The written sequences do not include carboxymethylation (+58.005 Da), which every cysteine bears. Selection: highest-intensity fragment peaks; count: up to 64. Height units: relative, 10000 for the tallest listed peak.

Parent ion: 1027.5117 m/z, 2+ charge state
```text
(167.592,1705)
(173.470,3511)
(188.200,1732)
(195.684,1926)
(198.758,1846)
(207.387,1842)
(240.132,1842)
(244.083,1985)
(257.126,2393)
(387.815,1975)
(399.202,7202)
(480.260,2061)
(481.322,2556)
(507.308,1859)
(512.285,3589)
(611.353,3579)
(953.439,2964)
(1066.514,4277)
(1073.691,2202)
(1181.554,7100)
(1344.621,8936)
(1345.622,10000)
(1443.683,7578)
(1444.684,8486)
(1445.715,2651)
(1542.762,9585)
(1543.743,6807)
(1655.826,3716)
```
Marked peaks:
- y4, 480.260
- y8, 953.439
- y9, 1066.514
- y10, 1181.554
- y11, 1344.621
- y12, 1443.683
- y13, 1542.762
- y14, 1655.826
- b3, 257.126
- b5, 399.202
- b6, 512.285
- b7, 611.353
- b14, 1445.715
- y11 iso1, 1345.622
- y12 iso1, 1444.684
ID: GAQAAIVVYDITNEESFAR, 0.99
Chemical formula: C90H140N24O31
Error: -1.4 ppm
Matched intensity: 73%
Cleavages seen: 10 of 18
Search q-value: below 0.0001
Protein: Ras-related protein Rab-5A (Rab5a, Q9CQD1)
Location: 92-110
Precursor neutral mass: 2053.009 Da

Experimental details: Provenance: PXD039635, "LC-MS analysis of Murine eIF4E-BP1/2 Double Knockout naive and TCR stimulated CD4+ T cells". The sample analysed here came from Mus musculus. Conditions of this sample: material: CD4+ T cells. Protease: trypsin. The experiment used Orbitrap Fusion as its mass spectrometer.